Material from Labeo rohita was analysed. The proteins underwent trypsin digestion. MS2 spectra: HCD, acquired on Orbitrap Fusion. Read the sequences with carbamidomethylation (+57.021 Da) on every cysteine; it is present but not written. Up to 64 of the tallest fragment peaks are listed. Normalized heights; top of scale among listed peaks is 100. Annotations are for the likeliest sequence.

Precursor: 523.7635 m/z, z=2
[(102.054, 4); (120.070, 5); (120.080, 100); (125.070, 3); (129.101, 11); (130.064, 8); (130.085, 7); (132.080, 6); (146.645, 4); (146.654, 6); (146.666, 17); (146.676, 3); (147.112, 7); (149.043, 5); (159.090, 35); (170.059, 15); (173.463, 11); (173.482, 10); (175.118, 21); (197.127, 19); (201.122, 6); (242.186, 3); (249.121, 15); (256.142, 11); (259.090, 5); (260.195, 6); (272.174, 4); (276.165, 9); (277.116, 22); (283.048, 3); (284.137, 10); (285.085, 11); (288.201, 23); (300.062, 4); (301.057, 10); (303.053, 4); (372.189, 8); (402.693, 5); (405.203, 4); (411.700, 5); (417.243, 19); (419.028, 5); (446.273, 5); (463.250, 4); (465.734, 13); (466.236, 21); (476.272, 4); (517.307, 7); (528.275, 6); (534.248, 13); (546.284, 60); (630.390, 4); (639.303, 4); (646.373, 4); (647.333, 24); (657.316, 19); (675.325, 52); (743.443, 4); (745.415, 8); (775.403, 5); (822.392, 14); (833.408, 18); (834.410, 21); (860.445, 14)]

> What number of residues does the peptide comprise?
Residue count: 8.

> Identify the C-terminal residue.
R = arginine.

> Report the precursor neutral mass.
Taking the proton mass 1.00728 off the m/z and then multiplying by 2 gives 1045.512 Da.

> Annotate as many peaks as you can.
y1 (175.118), y2 (288.201), y3 (417.243), y4 (546.284), y5 (675.325), y6 (822.392), y6^2+ (411.700), b3 (372.189), y4-H2O (528.275), y5-H2O (657.316), y6-H2O^2+ (402.693), a2 (197.127), internal FE-CO (249.121), internal EE (259.090), internal FE (277.116), imm(E) (102.054), imm(F) (120.080)

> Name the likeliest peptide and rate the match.
[-17.0265]-QIFEEEIR [99%]

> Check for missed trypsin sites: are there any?
No missed cleavages.

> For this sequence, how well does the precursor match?
With a calculated m/z of 523.7613, the error comes to +4.2 ppm.